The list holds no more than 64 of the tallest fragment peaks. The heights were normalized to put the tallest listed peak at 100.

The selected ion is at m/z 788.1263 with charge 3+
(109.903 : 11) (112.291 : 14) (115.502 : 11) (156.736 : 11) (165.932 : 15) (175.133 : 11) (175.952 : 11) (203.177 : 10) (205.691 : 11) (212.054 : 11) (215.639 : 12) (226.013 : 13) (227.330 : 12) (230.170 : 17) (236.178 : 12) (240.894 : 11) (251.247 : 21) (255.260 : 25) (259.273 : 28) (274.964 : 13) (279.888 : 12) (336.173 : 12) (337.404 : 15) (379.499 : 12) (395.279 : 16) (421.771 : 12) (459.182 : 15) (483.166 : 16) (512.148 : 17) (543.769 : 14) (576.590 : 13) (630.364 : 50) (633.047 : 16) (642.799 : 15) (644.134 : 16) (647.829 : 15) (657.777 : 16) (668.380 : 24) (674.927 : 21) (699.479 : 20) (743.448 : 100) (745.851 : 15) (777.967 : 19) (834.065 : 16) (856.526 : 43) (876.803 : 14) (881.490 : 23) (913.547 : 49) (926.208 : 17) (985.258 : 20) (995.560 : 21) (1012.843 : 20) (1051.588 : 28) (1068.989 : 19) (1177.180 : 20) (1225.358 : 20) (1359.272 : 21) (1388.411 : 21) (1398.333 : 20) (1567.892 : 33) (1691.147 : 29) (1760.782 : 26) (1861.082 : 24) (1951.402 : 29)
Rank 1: [TMT6plex]-GTELLLGVDALGLNVYEK[TMT6plex]
Assignment confidence: 0.90
Lower-ranked matches: nothing close
Modifications: a TMT 6/10/11-plex tag on the N-terminus and a TMT 6/10/11-plex tag on K18
Chemical formula: C102[13C]8H182N22[15N]2O32
Mass error: +0.4 ppm
Share of listed intensity explained: 26%
Bond coverage: 7 of 17
From protein: Radixin (MGAL_10B004859, A0A8B6D723)
Species: Mytilus galloprovincialis
Peak annotations: cleaved tag 230.170; b4 630.364; y3 668.380; b5 743.448; b6 856.526; y5 881.490; b7 913.547; y7 1051.588

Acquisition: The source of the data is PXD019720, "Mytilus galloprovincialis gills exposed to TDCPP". Organism: Mytilus galloprovincialis. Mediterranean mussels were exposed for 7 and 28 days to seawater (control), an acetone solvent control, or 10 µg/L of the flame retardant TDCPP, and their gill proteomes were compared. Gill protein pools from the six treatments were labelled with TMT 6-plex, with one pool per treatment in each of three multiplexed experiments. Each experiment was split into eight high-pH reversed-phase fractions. Sample details: run type: fraction series; material: gills; mixed conditions: control, solvent control (acetone) and TDCPP 10 µg/L at 7 and 28 days; extract: high pH reversed-phase peptide fraction; fraction: fraction 6. Enzymatic digestion was performed using trypsin. The peptides were measured on LTQ Orbitrap Elite.